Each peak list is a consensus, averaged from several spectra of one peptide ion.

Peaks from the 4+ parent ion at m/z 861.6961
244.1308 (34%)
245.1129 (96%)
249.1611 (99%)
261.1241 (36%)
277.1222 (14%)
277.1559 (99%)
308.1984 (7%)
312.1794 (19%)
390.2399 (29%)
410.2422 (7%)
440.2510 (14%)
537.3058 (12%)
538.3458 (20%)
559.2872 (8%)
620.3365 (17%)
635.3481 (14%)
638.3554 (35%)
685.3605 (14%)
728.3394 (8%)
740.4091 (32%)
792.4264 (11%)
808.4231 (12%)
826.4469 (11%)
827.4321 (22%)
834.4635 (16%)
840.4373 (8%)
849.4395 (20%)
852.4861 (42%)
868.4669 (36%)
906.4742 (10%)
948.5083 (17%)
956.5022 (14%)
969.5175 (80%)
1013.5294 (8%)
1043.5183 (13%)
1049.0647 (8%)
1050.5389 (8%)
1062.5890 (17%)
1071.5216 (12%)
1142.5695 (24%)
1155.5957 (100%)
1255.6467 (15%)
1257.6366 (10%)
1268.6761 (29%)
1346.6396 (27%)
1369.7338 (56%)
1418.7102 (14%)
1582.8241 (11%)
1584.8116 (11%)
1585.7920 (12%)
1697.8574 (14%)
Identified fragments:
  312.18 y2
  538.35 y4
  740.41 y6
  868.47 y7
  969.52 y8
  1155.60 y9
  1268.68 y10
  1369.73 y11
  685.36 y11²⁺
  1582.82 y14
  1697.86 y15
  849.44 y15²⁺
  956.50 y17²⁺
  277.16 b2
  390.24 b3
  840.44 y15-H2O²⁺
  808.42 b14-H2O²⁺
  249.16 a2
Peptide call: IYLVDQN(deam)DRVMALTIDGGVTLWTQSDLLHR
Confidence: 0.90
Calculated monoisotopic mass: 3442.7555 Da | From protein: Outer membrane protein assembly factor BamB (bamB, P77774) | Protein positions: 296-325 | Species: Escherichia coli | Stretches of unproven order: I1-Y2, V4-L13, T14-I15, G17-V19, S25-D26, H29-R30

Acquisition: Taxonomy: Escherichia coli. Fragmentation by HCD.